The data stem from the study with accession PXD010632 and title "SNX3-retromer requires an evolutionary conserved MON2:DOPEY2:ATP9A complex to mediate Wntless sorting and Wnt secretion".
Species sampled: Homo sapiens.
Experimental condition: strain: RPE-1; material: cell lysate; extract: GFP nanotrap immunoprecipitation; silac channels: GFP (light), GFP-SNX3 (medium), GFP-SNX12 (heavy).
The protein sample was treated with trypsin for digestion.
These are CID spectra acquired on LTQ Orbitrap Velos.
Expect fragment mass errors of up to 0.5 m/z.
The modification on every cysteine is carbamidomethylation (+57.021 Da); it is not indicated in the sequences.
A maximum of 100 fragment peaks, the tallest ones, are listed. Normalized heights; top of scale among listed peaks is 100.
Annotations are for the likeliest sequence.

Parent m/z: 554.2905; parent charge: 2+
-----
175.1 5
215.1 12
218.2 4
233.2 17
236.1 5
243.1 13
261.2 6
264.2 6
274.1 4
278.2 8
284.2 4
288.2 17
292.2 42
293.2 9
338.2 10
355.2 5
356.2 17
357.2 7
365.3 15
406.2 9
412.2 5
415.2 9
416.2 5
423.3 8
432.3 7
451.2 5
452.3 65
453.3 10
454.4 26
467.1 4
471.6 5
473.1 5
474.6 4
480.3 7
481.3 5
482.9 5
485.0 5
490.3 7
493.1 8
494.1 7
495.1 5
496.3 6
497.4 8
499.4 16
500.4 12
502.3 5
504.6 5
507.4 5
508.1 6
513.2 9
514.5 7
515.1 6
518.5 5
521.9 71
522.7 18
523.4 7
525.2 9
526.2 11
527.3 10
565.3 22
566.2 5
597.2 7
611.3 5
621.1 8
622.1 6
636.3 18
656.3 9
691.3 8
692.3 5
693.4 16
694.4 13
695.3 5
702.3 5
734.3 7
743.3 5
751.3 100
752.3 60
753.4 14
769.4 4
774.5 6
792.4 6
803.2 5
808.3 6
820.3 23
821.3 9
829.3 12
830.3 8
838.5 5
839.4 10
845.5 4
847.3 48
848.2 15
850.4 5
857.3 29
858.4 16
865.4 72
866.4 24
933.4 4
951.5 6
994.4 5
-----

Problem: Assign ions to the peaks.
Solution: 215.1 a2, 243.1 b2, 278.2 y2, 365.3 y3, 415.2 b4, 452.3 y4, 453.3 y4 13C, 525.2 b5-18, 526.2 b5-17, 565.3 y5, 566.2 y5 13C, 656.3 b6, 693.4 y6, 743.3 b7, 808.3 y7, 865.4 y8, 866.4 y8 13C, 994.4 y9

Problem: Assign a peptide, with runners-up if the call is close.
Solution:
1. LEGDQISSPR(+6) - 99%

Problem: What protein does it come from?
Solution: Uridine phosphorylase 1 (UPP1, Q16831), residues 276 to 285.